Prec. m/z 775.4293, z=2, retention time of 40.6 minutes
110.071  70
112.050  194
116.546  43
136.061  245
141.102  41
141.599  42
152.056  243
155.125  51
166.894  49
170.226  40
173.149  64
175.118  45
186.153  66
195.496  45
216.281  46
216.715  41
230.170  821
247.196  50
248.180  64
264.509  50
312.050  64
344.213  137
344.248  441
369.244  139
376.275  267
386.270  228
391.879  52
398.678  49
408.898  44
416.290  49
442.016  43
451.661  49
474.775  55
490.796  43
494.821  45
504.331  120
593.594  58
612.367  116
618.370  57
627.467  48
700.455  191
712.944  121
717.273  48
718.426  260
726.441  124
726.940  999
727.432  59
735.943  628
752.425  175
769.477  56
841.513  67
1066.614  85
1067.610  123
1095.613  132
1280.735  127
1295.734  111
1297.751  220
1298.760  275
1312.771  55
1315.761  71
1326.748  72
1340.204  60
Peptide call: (+229.16)-RPEAS(+79.97)PVQK(+229.16), high, 99%
PTMs: a TMT 6/10/11-plex tag on the N-terminus, phosphorylation on S5 and a TMT 6/10/11-plex tag on K9
Precursor error: +0.6 ppm
Intensity explained: 26%
Taxon: Homo sapiens
Precursor neutral mass: 1548.844 Da
Residues whose order the peaks leave open: P2-E3, A4-S5, P6-V7
Fragment assignments:
- 376.28: y1
- 504.33: y2
- 700.46: y4
- 386.27: b1
- 612.37: b3
- 769.48: y5-H3PO4
- 1066.61: y8-H3PO4
- 752.43: b5-H3PO4
- 474.78: b7-H3PO4++
- 726.44: precursor-H3PO4++
- 230.17: intact tag

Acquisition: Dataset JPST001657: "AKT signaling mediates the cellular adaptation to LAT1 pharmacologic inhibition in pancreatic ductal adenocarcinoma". Material from Homo sapiens was analysed. Protein digestion was performed with trypsin. Tandem mass spectra were obtained on Q Exactive.